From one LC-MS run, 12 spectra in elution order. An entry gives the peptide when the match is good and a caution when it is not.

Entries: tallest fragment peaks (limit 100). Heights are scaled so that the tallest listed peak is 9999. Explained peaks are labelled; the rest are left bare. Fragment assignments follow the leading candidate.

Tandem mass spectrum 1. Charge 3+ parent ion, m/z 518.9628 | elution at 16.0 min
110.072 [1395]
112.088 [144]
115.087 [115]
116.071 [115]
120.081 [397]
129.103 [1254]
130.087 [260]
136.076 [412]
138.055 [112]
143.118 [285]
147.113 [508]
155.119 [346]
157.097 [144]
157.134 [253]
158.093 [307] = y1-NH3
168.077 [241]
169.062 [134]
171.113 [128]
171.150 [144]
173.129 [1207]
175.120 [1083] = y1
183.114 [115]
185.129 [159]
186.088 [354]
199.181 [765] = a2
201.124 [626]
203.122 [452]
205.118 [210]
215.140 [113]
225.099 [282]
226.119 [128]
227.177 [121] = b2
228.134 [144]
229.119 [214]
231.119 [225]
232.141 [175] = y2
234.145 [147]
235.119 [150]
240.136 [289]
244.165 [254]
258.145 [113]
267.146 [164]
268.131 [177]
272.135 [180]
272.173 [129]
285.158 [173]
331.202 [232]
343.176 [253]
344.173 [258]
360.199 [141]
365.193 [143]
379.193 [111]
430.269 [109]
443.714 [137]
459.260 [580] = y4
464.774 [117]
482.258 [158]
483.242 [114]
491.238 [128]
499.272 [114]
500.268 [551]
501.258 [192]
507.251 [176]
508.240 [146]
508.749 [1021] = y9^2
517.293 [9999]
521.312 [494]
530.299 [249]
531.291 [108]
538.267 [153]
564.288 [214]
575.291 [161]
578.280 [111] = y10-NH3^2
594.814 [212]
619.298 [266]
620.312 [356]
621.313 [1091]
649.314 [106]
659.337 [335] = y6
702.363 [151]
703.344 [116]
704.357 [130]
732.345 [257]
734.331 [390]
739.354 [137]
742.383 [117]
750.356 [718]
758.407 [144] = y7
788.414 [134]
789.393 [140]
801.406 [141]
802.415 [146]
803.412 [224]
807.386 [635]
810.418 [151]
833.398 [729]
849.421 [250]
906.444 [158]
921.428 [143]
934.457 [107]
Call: LIRREEVAENIGR (confidence 0.45) / none of these (confidence 0.55)

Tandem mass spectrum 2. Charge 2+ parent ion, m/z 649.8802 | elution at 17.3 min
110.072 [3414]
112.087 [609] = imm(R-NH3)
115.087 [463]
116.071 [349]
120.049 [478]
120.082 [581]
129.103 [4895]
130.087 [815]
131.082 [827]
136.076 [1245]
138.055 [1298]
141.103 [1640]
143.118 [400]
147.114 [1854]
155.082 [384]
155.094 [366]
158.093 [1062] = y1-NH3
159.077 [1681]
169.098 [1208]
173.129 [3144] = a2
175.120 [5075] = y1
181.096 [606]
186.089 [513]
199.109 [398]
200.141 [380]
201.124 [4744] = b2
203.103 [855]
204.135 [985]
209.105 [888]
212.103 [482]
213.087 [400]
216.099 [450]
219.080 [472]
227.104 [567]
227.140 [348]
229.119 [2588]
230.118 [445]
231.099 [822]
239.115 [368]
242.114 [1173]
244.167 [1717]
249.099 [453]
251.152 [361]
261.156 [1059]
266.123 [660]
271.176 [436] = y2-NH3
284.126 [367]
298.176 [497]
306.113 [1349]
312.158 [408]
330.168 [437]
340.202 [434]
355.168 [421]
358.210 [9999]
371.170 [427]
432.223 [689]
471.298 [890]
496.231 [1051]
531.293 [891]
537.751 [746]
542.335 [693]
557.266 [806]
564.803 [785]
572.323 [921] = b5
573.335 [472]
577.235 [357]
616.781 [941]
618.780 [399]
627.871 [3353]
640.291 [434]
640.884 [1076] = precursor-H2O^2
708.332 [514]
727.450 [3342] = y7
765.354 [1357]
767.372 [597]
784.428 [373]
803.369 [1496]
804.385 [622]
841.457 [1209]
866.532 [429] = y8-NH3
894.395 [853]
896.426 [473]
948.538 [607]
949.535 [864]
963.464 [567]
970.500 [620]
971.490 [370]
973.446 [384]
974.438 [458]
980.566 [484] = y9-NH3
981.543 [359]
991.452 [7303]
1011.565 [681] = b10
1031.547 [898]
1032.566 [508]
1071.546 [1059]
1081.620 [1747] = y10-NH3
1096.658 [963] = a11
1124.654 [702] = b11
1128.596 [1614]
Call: TVTNRPLAGTIR (confidence 0.65) / none of these (confidence 0.35)
Probable co-eluting peptide: VETEGNQAIPGGK/2 at m/z 650.33, with y1 at 147.114, y2 at 204.135, b2 at 229.119, y3 at 261.156, b3 at 330.168, y4 at 358.210, y5 at 471.298, y6 at 542.335, y9 at 841.457, y10 at 970.500, y11 at 1071.546

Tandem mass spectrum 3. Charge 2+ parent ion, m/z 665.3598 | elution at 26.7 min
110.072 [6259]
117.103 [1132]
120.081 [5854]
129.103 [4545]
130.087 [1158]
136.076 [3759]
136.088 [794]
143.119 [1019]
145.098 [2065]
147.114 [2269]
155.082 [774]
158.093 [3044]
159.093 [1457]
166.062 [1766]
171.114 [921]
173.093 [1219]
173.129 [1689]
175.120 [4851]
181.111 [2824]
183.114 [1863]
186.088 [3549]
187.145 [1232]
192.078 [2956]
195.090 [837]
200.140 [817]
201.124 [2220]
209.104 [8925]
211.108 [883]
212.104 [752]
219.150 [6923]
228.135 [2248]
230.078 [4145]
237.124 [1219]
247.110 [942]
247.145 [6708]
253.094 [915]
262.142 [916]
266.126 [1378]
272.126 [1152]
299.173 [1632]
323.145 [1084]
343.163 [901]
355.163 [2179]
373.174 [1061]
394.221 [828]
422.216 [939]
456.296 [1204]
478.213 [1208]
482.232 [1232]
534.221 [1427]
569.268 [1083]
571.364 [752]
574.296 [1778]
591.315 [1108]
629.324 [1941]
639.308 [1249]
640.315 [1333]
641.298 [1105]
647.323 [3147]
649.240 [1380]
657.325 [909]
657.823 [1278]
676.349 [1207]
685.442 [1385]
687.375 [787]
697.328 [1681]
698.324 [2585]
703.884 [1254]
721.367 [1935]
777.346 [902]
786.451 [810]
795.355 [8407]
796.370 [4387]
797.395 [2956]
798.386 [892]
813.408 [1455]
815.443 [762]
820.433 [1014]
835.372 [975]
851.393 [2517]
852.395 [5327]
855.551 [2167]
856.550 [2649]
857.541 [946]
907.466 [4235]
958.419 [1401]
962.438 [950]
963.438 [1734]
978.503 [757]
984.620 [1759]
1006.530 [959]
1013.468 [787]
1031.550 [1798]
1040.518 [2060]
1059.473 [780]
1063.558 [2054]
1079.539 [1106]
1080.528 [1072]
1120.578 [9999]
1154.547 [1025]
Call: unidentified
Some peaks fit a peptide that may have been co-isolated: AHGGVSVFGGVGER/2 at m/z 664.84, with y1 at 175.120, b2 at 209.104, b3 at 266.126, b4 at 323.145, b5 at 422.216, y6 at 574.296, y7 at 721.367, y8 at 820.433, y9 at 907.466, y10 at 1006.530, y11 at 1063.558, y12 at 1120.578

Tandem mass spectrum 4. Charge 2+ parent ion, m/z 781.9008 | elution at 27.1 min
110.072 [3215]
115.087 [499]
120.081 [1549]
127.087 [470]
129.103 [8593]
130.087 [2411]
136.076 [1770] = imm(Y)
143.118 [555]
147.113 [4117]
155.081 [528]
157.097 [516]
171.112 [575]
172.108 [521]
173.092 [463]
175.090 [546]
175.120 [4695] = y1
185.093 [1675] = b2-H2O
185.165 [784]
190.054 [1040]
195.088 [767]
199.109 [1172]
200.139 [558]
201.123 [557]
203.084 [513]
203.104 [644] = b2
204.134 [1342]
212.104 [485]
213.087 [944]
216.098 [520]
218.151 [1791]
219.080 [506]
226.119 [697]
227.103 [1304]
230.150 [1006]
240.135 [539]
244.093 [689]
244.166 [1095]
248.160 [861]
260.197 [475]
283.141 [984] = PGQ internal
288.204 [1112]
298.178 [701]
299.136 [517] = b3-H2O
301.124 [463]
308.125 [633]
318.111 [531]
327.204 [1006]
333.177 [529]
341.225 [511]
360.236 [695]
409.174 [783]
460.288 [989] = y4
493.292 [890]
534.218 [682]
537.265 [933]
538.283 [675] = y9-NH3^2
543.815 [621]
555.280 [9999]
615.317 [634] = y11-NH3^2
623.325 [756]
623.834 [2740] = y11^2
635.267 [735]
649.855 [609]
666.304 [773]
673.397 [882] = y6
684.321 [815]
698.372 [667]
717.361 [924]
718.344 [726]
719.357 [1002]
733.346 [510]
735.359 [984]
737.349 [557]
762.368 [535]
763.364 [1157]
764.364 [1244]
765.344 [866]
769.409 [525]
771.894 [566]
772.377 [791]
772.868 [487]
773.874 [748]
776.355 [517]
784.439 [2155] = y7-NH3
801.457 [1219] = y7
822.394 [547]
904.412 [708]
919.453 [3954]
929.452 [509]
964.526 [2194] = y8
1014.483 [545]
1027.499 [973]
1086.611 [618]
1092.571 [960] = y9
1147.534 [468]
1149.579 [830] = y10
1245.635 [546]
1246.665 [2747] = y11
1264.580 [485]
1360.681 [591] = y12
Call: TTNPGQYQNVSVVR (confidence 0.99)
Matched intensity: 23%
Bonds covered: 9 of 13
Order not shown by the fragments: N9-V10, S11-V13

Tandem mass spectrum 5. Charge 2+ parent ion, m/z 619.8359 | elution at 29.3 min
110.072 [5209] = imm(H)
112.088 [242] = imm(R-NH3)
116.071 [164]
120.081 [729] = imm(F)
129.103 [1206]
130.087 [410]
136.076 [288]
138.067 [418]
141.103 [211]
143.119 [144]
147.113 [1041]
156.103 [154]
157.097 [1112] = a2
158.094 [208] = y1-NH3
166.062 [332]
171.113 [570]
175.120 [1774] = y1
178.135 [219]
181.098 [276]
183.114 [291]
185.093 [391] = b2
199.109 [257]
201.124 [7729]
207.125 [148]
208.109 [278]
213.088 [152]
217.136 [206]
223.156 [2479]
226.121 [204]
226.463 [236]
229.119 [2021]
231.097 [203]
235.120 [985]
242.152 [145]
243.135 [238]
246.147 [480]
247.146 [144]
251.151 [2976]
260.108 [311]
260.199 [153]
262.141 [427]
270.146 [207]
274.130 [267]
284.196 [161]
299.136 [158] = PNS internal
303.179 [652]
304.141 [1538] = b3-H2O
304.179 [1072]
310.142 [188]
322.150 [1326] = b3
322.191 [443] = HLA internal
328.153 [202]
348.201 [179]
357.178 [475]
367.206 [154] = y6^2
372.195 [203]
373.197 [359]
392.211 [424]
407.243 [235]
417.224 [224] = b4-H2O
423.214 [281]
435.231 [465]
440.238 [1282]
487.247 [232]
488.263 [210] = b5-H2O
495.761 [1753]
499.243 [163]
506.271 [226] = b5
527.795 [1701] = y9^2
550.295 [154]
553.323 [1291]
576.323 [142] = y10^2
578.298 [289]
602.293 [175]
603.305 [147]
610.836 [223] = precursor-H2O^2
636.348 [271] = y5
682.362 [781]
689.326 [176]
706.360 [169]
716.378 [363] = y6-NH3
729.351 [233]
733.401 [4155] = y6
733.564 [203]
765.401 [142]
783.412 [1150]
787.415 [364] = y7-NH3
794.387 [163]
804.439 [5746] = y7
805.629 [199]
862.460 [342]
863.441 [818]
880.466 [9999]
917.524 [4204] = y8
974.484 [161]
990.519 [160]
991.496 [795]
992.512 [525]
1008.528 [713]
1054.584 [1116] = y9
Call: SPHLAPNSFLR (confidence 0.95)
Matched intensity: 38%
Bonds covered: 7 of 10
Order not shown by the fragments: N7-L10

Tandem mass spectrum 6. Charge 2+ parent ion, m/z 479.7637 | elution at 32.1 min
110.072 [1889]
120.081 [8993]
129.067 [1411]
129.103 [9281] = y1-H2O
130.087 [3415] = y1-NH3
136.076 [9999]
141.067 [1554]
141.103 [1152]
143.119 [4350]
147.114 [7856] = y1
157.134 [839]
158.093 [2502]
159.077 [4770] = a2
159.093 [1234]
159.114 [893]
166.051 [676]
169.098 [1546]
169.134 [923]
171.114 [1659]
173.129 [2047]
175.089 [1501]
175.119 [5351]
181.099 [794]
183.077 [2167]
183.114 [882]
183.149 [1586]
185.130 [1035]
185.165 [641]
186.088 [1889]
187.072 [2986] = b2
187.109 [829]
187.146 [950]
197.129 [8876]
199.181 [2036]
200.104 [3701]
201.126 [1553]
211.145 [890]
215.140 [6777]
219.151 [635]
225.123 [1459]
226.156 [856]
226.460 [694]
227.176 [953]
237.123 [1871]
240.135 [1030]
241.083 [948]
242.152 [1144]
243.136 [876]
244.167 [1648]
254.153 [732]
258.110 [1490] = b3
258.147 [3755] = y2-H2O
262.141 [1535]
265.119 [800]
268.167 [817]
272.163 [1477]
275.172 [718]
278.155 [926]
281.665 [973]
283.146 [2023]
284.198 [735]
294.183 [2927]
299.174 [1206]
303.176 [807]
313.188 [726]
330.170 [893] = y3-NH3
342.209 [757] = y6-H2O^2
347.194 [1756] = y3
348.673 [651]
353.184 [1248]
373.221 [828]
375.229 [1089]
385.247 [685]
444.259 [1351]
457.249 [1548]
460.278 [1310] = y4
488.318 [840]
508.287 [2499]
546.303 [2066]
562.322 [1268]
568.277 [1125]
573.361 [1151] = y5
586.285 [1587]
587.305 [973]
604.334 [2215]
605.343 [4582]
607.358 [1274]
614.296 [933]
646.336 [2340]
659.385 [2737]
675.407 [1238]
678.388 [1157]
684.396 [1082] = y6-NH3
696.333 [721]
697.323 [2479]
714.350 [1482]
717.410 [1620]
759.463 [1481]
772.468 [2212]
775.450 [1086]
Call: DAAQLLAEK (confidence 0.90)
Matched intensity: 21%
Bonds covered: 6 of 8
Order not shown by the fragments: D1-A2, A7-E8

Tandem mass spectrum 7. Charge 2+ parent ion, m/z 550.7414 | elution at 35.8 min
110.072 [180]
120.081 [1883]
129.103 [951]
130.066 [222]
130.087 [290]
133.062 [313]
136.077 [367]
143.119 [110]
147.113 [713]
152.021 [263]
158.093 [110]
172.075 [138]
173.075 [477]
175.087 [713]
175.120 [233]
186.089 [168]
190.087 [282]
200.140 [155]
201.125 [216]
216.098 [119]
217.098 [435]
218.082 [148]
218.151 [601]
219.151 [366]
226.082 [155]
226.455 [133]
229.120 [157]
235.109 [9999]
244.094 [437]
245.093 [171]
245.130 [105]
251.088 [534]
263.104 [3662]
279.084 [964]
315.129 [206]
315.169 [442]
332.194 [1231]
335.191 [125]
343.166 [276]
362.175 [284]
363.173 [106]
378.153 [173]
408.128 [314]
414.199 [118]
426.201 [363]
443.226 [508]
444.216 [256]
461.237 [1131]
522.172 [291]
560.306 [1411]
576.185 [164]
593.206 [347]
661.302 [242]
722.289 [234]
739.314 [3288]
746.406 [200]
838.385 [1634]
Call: unknown

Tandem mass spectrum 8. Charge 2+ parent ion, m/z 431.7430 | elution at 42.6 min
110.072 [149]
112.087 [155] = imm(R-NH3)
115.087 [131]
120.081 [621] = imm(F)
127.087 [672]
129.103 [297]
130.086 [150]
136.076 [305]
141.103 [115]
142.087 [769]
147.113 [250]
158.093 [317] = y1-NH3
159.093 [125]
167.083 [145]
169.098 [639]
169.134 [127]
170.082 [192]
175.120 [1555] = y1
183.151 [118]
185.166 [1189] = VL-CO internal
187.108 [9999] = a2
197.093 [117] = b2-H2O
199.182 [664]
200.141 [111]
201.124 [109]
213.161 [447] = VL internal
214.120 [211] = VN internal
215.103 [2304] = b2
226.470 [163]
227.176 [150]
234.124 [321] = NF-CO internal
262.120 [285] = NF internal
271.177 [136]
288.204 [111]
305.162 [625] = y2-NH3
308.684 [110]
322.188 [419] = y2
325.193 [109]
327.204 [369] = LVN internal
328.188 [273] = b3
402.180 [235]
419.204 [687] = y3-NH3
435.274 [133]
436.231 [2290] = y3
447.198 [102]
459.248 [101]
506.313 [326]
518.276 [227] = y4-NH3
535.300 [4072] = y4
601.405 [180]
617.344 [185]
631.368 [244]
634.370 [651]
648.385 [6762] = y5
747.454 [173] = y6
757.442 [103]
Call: DVLVNFR (confidence 0.95)
Matched intensity: 80%
Bonds covered: 6 of 6
Order not shown by the fragments: none

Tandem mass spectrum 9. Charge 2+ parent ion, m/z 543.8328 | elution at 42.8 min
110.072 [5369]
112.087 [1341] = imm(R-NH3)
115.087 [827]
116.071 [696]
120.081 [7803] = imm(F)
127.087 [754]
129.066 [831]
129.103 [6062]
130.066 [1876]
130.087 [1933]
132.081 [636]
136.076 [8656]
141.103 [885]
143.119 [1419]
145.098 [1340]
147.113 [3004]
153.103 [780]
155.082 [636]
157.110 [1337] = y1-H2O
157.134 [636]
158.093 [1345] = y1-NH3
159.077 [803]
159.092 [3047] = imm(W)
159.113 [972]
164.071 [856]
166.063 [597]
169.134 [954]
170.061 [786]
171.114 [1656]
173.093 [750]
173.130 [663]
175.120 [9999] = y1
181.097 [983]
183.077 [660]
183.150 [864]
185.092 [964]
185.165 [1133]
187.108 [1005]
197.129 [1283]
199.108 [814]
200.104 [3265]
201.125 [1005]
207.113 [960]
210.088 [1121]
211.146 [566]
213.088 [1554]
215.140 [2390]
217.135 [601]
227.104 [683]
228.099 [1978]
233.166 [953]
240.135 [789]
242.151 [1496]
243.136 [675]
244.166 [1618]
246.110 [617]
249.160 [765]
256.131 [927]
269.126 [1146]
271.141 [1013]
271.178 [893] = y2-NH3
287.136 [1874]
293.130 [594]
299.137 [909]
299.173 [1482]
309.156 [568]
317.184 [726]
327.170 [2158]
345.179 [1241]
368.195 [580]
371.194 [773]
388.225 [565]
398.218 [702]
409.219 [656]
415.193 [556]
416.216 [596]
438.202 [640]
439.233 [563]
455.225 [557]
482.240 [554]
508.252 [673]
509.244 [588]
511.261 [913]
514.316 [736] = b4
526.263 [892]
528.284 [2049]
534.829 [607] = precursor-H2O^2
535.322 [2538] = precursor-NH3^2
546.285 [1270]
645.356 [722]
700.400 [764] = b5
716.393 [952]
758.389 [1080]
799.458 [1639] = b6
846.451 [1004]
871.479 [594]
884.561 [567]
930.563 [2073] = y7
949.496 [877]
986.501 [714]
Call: RPFLWVIR (confidence 0.70) / none of these (confidence 0.30)

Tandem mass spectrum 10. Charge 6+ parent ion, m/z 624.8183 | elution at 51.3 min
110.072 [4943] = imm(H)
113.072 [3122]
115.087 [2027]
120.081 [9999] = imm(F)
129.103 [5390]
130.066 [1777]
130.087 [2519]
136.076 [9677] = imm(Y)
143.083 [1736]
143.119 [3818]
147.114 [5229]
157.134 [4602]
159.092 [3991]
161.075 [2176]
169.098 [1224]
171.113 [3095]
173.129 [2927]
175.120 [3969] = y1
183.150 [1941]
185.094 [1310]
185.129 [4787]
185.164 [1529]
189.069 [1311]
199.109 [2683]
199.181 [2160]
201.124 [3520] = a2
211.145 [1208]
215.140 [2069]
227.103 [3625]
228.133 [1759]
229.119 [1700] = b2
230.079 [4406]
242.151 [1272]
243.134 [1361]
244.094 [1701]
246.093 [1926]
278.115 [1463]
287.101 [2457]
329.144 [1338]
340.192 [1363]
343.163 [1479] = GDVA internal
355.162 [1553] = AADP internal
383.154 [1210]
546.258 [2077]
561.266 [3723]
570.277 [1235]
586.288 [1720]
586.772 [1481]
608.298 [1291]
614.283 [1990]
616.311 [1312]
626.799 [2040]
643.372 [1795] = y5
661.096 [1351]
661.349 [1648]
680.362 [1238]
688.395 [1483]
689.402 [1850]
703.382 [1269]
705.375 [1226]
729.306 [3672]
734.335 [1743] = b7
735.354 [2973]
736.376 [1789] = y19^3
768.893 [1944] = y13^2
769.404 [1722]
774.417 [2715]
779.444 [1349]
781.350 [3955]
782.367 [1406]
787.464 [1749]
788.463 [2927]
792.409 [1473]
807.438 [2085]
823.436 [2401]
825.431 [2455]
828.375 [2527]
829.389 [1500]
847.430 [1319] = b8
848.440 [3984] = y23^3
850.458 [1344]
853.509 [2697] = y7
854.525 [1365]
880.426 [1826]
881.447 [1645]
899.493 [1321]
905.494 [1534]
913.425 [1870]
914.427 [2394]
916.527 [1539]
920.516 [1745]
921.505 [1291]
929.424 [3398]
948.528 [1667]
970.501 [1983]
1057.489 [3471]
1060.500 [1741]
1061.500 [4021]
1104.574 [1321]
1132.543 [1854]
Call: VEYGDVAIAADPAGAHVISHAYPHTYGQPLAHFLR (confidence 0.65) / none of these (confidence 0.35)

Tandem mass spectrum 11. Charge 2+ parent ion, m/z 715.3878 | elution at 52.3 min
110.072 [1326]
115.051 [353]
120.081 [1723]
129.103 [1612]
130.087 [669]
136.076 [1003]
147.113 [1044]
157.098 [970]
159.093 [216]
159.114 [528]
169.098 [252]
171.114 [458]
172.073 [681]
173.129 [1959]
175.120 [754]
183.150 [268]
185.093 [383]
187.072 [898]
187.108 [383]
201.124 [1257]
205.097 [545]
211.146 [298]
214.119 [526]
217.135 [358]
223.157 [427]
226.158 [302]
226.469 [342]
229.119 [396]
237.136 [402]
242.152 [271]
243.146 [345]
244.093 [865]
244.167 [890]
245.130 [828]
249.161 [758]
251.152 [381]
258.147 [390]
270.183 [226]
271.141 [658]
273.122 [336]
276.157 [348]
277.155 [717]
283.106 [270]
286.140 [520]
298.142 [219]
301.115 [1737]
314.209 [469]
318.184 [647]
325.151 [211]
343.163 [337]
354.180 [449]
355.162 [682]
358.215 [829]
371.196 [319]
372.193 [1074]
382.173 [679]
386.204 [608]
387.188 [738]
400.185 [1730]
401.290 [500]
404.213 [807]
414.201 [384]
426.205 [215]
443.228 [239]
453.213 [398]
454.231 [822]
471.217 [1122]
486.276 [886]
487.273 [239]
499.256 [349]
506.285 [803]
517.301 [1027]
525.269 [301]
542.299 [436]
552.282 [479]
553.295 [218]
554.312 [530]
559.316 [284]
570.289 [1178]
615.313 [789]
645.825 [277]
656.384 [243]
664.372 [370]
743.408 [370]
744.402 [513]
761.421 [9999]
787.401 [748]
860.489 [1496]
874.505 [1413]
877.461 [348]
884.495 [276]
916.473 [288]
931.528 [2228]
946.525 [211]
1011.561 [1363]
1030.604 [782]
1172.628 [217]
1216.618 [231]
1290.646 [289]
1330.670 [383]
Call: unassigned
Some peaks fit a peptide that may have been co-isolated: FGLVHISTGDLLR/2 at m/z 714.40, with y1 at 175.120, b2 at 205.097, b3 at 318.184, y3 at 401.290, b5 at 554.312, y8 at 874.505, y9 at 1011.561

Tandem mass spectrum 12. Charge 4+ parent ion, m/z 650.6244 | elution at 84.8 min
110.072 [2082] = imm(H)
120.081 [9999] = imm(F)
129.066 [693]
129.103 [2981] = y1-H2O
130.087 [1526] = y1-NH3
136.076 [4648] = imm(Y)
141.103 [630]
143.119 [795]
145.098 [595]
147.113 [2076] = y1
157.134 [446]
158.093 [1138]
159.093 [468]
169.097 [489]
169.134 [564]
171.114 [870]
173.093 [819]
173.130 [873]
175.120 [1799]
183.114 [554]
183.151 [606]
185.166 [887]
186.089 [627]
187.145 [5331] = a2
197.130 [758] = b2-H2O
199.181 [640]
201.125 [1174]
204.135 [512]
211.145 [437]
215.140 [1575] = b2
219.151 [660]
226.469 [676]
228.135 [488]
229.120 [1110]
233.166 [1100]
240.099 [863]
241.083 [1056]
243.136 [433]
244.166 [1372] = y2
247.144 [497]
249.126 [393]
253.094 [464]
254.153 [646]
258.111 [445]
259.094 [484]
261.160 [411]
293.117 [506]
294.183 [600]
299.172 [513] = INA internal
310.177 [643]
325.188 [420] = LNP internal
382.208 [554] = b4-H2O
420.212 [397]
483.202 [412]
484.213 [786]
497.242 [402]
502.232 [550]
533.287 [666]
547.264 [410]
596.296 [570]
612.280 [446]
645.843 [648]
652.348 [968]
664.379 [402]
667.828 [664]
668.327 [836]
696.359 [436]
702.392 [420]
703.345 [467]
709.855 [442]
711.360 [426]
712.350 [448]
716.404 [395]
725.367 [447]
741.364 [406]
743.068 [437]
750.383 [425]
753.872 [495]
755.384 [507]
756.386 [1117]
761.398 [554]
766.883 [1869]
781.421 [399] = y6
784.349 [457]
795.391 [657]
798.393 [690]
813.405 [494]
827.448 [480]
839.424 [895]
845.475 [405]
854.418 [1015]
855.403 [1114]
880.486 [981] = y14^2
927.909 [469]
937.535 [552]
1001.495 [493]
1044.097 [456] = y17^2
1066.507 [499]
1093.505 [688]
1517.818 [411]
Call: TINALTILHSLIRPFQYFLNPK (confidence 0.90)
Matched intensity: 40%
Bonds covered: 6 of 21
Order not shown by the fragments: T1-I2, N3-L5, T6-L8, H9-Q16, Y17-N20

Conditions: Enzyme used for proteolysis: trypsin. The fragmentation method was HCD.